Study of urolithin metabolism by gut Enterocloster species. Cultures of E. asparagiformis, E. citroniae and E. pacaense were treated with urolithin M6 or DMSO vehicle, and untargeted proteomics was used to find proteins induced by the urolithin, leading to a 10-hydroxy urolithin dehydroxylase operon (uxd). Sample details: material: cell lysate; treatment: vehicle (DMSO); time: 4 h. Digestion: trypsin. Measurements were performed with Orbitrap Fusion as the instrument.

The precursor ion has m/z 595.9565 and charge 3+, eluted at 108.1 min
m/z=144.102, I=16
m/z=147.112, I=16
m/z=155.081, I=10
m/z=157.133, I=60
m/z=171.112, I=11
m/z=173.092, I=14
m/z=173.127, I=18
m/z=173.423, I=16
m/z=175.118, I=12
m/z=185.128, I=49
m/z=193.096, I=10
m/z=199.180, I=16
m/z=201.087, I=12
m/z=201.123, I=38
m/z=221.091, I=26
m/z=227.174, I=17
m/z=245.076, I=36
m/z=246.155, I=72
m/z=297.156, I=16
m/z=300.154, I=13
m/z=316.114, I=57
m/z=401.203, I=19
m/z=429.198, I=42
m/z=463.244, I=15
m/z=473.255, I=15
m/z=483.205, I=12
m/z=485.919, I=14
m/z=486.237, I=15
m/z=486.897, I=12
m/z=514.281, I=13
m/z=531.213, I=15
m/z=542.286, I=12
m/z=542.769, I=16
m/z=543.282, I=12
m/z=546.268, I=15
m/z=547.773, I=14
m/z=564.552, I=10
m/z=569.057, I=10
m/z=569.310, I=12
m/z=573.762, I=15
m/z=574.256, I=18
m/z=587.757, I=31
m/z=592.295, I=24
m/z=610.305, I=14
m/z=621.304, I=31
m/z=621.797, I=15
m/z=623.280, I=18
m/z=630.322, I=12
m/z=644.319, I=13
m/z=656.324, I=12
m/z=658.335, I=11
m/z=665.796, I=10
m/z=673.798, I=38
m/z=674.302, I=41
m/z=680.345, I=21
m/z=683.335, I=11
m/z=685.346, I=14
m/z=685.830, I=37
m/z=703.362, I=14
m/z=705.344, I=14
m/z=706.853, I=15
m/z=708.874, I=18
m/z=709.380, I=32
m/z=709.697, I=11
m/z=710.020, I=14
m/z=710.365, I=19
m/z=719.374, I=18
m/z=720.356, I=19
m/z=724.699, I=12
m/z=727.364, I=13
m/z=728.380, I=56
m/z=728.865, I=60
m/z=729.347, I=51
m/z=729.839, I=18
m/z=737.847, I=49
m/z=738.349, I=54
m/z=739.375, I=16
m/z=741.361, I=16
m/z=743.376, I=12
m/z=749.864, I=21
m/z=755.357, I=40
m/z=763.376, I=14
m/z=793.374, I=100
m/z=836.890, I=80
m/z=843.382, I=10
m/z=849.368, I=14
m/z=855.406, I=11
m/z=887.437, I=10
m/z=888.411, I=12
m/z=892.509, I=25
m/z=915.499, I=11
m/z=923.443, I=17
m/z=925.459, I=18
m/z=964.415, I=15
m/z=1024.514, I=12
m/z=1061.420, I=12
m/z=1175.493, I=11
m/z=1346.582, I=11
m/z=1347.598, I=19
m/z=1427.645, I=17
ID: LSSQEFLDRYWDAR (prob. 0.99)
PTMs: none | Elemental formula: C80H116N22O25 | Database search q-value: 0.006 | From protein: CRISPR-associated protein, CT1132 family (CLOSTASPAR_03710, C0D369) | Residues: 96-109 | Residues the ladder does not order: L7-D12
Fragment assignments:
a2: 173.127
y1: 175.118
b2: 201.123
y2: 246.155
y8++: 547.773
y9++: 621.304
b6-H2O: 674.302
y10++: 685.830
y11++: 749.864
y12++: 793.374
y13++: 836.890
y7-NH3: 964.415